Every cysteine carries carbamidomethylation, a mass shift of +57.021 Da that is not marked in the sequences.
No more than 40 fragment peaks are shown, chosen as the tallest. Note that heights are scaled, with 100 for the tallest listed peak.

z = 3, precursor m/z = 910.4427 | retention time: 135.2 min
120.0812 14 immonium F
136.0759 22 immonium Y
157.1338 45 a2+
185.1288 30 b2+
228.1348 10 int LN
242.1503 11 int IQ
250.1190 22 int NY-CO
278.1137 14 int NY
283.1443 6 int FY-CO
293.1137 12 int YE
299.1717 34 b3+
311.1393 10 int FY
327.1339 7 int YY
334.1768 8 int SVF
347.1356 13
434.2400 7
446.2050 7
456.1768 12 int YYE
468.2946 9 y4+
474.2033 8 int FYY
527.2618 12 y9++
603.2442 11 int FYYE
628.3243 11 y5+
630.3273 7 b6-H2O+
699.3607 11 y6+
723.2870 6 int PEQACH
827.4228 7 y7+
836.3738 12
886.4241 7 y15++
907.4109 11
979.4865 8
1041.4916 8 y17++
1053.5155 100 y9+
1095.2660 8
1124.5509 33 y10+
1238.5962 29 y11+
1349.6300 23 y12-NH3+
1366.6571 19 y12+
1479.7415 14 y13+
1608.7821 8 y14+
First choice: ALNYSVFYYEIQNAPEQACHLAK, probability 99%
Mods: only the fixed ones
Chemical formula: C124H181N31O37S
Calculated mass: 2728.2955 Da
Precursor error: +3.9 ppm
Cleavages seen: 14 of 22
Measured neutral mass: 2728.306 Da
Residues the ladder does not order: A1-L2, Y4-V6, F7-Y8, P15-E16, H20-K23

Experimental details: Species sampled: Homo sapiens. Experimental condition: material: stimulated saliva; extract: LysC and trypsin digest; method: nano-LC C18 reversed phase, Q Exactive HF, top12 DDA HCD. The peptide ions were fragmented by HCD.